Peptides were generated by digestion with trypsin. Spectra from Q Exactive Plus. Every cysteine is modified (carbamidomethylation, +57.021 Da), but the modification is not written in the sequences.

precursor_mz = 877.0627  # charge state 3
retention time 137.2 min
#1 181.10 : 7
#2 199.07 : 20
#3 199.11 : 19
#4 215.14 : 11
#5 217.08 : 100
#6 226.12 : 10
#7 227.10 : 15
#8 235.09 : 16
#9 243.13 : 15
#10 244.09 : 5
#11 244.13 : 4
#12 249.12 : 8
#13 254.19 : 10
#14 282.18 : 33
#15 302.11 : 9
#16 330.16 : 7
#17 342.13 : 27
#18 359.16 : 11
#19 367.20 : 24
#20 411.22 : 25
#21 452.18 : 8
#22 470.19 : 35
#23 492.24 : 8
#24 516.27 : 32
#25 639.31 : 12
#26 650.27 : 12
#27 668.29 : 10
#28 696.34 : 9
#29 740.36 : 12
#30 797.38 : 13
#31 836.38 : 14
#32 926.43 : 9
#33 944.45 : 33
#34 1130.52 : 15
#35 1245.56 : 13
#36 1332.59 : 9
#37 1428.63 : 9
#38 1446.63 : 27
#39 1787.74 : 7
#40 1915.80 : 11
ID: FTDKFTGFWDSNPEDQPTPAIES (prob. 99%)
Molecular formula: C119H165N27O41
Precursor mass error: +0.2 ppm
Explained intensity: 88%
Cleavages seen: 14 of 22
Neutral mass: 2628.166 Da
Peak annotations: 181.10 (PT-H2O internal) | 199.11 (PT internal) | 215.14 (IE-CO internal) | 217.08 (y2-H2O+) | 226.12 (QP internal) | 227.10 (PE internal) | 235.09 (y2+) | 243.13 (IE internal) | 244.09 (DQ internal) | 244.13 (DK internal) | 249.12 (b2+) | 282.18 (PAI internal) | 302.11 (WD internal) | 330.16 (y3-H2O+) | 342.13 (PED internal) | 367.20 (PTPA internal) | 411.22 (PAIE internal) | 470.19 (PEDQ internal) | 492.24 (b4+) | 516.27 (y5+) | 639.31 (b5+) | 668.29 (PEDQPT internal) | 740.36 (b6+) | 797.38 (b7+) | 926.43 (b8-H2O+) | 944.45 (b8+) | 1130.52 (b9+) | 1245.56 (b10+) | 1332.59 (b11+) | 1428.63 (b12-H2O+) | 1446.63 (b12+) | 1787.74 (b15+) | 1915.80 (b16+)